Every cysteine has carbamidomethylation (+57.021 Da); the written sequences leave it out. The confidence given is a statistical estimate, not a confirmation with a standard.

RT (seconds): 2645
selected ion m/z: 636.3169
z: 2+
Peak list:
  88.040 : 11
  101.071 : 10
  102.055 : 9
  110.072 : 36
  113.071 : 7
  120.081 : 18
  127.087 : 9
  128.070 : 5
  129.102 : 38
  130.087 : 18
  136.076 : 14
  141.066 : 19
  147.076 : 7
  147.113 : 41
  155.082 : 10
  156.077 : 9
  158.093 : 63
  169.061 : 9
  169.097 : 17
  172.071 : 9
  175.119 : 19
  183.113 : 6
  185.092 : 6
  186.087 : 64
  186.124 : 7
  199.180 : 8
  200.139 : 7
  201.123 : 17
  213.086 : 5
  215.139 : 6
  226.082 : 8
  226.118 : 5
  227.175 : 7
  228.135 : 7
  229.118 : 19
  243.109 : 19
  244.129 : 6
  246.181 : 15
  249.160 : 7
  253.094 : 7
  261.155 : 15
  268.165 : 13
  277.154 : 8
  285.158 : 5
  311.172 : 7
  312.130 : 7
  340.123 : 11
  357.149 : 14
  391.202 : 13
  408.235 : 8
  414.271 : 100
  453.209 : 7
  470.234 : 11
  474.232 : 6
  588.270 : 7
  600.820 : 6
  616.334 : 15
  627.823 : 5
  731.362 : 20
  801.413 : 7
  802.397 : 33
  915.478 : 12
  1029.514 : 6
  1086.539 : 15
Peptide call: NAGNLAN[Deamidated]SDPAVK
Estimated probability: 99%
Molecular formula: C52H86N16O21; Theoretical neutral mass: 1270.6153 Da; Precursor mass error: +3.1 ppm; Intensity explained: 63%; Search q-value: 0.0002; From protein: ATP synthase-coupling factor 6, mitochondrial (atp-4, O16517); Location: 36-48; Taxon: Caenorhabditis elegans; Measured neutral mass: 1270.619 Da; Residues the ladder does not order: N1-A2, S8-D9, P10-A11
Interpreted peaks:
  147.113 y(1)
  246.181 y(2)
  414.271 y(4)
  616.334 y(6)
  731.362 y(7)
  802.397 y(8)
  915.478 y(9)
  1029.514 y(10)
  1086.539 y(11)
  186.087 b(2)
  243.109 b(3)
  357.149 b(4)
  470.234 b(5)
  129.102 y(1)-H2O
  130.087 y(1)-NH3
  169.061 b(2)-NH3
  226.082 b(3)-NH3
  340.123 b(4)-NH3
  453.209 b(5)-NH3
  158.093 a(2)
  169.097 internal PA
  172.071 internal GN
  185.092 internal DP-CO
  200.139 internal NL-CO
  213.086 internal DP
  228.135 internal NL
  268.165 internal PAV
  285.158 internal GNL
  88.040 imm(D)

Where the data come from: The study covers Caenorhabditis elegans and Homo sapiens. Protein cleavage by trypsin. Fragmentation by HCD; spectra measured on Q Exactive HF.